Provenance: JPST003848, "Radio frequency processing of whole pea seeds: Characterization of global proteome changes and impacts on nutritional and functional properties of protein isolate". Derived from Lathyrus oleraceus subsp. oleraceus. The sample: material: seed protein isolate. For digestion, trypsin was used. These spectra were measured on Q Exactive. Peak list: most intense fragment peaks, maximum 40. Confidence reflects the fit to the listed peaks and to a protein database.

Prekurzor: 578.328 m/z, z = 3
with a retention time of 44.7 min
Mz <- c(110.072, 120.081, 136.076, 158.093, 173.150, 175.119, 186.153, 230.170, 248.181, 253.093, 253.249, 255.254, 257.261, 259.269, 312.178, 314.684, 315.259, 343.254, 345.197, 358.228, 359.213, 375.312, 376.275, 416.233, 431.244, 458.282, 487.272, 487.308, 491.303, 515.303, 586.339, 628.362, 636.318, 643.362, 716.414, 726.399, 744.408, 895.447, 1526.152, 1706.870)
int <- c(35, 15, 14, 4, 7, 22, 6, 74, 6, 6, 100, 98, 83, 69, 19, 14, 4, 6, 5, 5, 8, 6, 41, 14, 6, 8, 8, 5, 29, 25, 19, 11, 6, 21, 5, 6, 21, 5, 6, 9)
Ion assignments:
ion	m/z
cleaved tag	230.17
y1	376.28
Imm-H	110.07
y2	491.30
b3	515.30
b6	744.41
b5	643.36
b4	586.34
Imm-F	120.08
b2	416.23
y3^2+	314.68
y3	628.36
b6-18	726.40
a3	487.31
b1	345.20
a6	716.41
Ranking:
#1 (tmt)-DAVAGTITFHDK(tmt)	0.99
Modifications: a TMT 6/10/11-plex tag on the N-terminus and a TMT 6/10/11-plex tag on K12 | Chemical formula: C72[13C]8H127N17[15N]2O23 | Theoretical neutral mass: 1731.9561 Da | Backbone bonds with an ion: 9 of 11 | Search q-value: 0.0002 | Neutral mass: 1731.962 Da | Residues whose order the peaks leave open: I7-F9